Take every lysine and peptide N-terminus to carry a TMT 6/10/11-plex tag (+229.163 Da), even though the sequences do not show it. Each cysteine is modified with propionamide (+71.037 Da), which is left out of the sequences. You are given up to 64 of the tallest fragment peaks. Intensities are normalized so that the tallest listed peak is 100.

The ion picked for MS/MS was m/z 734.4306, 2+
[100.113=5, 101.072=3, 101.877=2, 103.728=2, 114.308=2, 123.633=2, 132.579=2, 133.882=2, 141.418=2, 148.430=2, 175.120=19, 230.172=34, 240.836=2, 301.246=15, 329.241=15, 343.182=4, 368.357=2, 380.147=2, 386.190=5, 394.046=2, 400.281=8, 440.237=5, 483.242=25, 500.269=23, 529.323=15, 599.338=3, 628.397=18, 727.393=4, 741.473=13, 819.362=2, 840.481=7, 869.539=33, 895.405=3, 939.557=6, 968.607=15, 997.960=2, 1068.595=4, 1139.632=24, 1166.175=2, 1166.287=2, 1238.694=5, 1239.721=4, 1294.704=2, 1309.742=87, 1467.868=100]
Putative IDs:
  VAEVLQVPPMR: confident, 99%
PTMs: only the fixed ones
Calculated mass: 1466.8482 Da
Share of listed intensity explained: 73%
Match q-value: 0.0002
Protein match: NADH dehydrogenase [ubiquinone] flavoprotein 2, mitochondrial (Ndufv2, Q9D6J6)
Species: Mus musculus
Measured neutral mass: 1466.847 Da
Residues whose order the peaks leave open: P8-M10
Annotated peaks:
imm(Q)	101.07
y(1)	175.12
whole tag	230.17
a(1)	301.25
b(1)	329.24
y(3)-NH3	386.19
b(2)	400.28
y(4)-NH3	483.24
y(4)	500.27
b(3)	529.32
y(5)	599.34
b(4)	628.40
y(6)	727.39
b(5)	741.47
y(7)	840.48
b(6)	869.54
y(8)	939.56
b(7)	968.61
y(9)	1068.60
y(10)	1139.63
parent	1467.87

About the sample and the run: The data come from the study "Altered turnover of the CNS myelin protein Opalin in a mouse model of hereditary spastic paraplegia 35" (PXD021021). Organism(s): Mus musculus. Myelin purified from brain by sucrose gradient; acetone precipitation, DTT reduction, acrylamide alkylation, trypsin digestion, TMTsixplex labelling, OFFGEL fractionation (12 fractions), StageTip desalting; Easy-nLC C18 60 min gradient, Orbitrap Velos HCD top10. Sample details: material: brain myelin; mixed conditions: wild type and FA2H knockout at 6, 13 and 17 months. The digest was prepared with trypsin. The instrument in this experiment was LTQ Orbitrap Velos. The peak lists were processed by MaxQuant, which moves fragments of known charge to their 1+ m/z.